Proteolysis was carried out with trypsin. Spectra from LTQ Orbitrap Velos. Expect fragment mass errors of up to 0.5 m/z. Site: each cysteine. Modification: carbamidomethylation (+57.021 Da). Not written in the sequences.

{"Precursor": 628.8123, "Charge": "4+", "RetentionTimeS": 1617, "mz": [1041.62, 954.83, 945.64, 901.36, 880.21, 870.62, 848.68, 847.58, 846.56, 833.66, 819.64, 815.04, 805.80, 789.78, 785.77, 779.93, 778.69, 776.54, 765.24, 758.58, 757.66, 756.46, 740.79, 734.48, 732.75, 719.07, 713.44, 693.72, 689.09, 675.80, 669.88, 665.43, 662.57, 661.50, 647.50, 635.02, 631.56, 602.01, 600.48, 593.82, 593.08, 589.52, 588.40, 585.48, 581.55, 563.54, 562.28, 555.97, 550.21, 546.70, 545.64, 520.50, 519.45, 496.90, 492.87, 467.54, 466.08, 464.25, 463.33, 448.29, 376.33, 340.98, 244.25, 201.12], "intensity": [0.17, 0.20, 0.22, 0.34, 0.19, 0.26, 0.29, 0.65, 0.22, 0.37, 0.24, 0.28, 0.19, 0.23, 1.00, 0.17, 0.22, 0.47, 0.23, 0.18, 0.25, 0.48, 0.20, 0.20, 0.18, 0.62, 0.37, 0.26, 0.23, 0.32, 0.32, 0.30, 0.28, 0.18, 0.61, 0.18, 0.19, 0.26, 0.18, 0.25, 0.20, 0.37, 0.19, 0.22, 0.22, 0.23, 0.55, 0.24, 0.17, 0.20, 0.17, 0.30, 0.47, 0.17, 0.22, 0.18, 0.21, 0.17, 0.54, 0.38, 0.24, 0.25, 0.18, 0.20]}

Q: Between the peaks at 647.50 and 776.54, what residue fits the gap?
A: The match is glutamate (E): gap 129.04, residue mass 129.04.

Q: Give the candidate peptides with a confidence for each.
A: ASSLEHSLESERTTHAEQASTLK
Confidence: high, 99%
Runners-up: -

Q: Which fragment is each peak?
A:
* 448.29 = y4
* 492.87 = y9^2
* 519.45 = y5
* 593.82 = y11^2
* 647.50 = y6
* 675.80 = y18^3
* 719.07 = y19^3
* 765.24 = b14^2
* 776.54 = y7
* 785.77 = y21^3
* 833.66 = b15^2
* 847.58 = y8
* 848.68 = y8 isotope
* 901.36 = y16^2
* 1041.62 = b10